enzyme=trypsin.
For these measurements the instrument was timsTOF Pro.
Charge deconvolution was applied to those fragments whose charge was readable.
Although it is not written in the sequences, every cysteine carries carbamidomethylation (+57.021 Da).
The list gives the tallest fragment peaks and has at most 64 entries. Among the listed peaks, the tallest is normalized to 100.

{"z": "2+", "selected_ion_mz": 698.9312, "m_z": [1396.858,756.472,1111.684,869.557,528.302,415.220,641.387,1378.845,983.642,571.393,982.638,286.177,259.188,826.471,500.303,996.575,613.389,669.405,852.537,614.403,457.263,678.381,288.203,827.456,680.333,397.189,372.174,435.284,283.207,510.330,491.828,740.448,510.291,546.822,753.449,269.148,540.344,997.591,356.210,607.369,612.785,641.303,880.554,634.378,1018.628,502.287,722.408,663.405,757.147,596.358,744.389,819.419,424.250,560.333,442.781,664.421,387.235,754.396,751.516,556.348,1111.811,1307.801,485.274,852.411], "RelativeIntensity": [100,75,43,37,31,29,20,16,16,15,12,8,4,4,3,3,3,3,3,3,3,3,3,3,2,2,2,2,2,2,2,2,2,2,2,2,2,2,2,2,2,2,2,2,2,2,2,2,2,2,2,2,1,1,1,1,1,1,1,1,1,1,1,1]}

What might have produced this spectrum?
AK(hib)ELLGQGLLLR (0.90)

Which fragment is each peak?
  269.148 b2-NH3+
  286.177 b2+
  288.203 y2+
  415.220 b3+
  435.284 y8++
  457.263 int. K(hib)EL
  491.828 y9++
  510.291 b4-H2O+
  528.302 b4+
  546.822 b10-NH3++
  556.348 y10++
  571.393 y5+
  613.389 a5+
  641.387 b5+
  663.405 y11++
  756.472 y7+
  826.471 b7+
  852.537 y8-NH3+
  869.557 y8+
  982.638 y9+
  996.575 b9+
  1111.684 y10+
  1307.801 y11-H2O+
  1396.858 precursor+